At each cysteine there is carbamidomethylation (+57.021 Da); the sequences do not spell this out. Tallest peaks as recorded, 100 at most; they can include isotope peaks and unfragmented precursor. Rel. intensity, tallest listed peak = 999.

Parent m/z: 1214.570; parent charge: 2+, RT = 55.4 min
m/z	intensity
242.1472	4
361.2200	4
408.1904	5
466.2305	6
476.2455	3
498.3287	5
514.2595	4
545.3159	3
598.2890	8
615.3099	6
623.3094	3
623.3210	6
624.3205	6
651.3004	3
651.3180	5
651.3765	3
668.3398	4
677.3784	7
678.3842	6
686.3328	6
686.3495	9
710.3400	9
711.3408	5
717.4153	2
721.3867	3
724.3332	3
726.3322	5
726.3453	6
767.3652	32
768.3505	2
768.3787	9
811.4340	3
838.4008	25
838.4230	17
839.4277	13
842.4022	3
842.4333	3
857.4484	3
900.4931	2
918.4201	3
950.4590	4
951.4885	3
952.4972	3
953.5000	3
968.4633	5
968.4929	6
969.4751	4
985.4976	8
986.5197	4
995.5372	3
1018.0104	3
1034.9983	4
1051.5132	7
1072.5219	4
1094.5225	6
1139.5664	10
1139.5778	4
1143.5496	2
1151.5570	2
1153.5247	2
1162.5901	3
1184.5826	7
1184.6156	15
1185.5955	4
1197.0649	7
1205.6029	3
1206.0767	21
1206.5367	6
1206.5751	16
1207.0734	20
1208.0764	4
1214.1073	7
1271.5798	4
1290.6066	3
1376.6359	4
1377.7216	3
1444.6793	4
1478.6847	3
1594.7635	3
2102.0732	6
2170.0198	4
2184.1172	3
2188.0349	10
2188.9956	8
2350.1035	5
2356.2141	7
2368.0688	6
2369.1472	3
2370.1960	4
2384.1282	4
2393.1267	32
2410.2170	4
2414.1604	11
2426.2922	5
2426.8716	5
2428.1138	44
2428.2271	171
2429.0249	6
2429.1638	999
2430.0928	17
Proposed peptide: (-17.03)-QLGGSATAGLESSM(+15.99)STLAGSFDSVR - tentative
Precursor neutral mass: 2427.125 Da
Identified fragments: 361.2200 = y3, 408.1904 = b5-H2O, 476.2455 = y4, 598.2890 = b7, 623.3094 = y5, 651.3180 = b8-H2O, 710.3400 = y6, 711.3408 = y6 isotope, 726.3453 = b9, 767.3652 = y7, 838.4008 = y8, 950.4590 = b11-H2O, 951.4885 = y9, 952.4972 = y9 isotope, 953.5000 = y9 2nd isotope, 968.4633 = b11, 969.4751 = b11 isotope, 1139.5664 = y11, 1206.0767 = prec-NH3++, 1206.5751 = prec-NH3++ isotope, 1207.0734 = prec-NH3++ 2nd isotope, 1271.5798 = b14-H2O

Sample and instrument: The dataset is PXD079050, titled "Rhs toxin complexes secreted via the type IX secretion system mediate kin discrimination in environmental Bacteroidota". Taxonomy: Chryseobacterium nematophagum. The sample: material: culture supernatant (secreted proteins); genotype: wild type; time: overnight culture; extract: TCA precipitation. Protein digestion was performed with trypsin. Instrument for these spectra: timsTOF HT.